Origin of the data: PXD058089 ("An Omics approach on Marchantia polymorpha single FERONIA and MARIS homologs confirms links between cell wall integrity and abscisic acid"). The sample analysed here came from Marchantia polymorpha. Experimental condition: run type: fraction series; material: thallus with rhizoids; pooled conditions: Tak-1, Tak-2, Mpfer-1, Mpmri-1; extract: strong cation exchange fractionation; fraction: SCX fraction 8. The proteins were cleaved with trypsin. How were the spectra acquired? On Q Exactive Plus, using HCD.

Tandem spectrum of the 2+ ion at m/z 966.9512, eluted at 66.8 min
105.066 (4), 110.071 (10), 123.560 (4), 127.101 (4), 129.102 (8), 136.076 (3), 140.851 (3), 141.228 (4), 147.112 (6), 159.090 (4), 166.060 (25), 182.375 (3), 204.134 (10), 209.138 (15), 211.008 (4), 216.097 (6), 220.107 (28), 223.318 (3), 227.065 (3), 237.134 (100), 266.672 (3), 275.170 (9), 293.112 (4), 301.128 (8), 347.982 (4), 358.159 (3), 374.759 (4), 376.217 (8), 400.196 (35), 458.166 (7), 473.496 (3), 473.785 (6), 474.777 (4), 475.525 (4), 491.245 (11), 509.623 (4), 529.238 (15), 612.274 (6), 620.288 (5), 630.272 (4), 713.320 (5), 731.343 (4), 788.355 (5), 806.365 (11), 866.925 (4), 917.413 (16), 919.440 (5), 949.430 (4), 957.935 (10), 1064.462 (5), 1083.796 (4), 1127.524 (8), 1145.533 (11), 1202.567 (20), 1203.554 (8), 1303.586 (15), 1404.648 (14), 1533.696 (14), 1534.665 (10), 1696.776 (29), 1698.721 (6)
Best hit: VHYETTGPEIWEDTAGK
How sure: 99%
Other contenders: none close
Modifications: none
Calculated monoisotopic mass: 1931.8901 Da
Mass error: -1.2 ppm
Intensity explained: 68%
Backbone bonds with an ion: 14 of 16
Organism: Marchantia polymorpha
Neutral mass: 1931.888 Da
Matched peaks: 237.13 (b(2)); 400.20 (b(3)); 1696.78 (y(15)); 1202.57 (y(11)); 917.41 (y(16)^2); 209.14 (a(2)); 529.24 (b(4)); 1404.65 (y(13)); 1533.70 (y(14)); 806.37 (y(7)); 491.25 (y(5)); 1145.53 (y(10)); 110.07 (Imm-H); 204.13 (y(2)); 957.94 (prec-18^2); 275.17 (y(3)); 301.13 (internal HY); 1127.52 (b(10)); 129.10 (y(1)-18); 376.22 (y(4)); 147.11 (y(1)); 612.27 (b(5)-18); 620.29 (y(6)); 919.44 (y(8)); 713.32 (b(6)-18); 788.36 (b(7)); 731.34 (b(6)); 293.11 (internal YE); 159.09 (Imm-W); 136.08 (Imm-Y)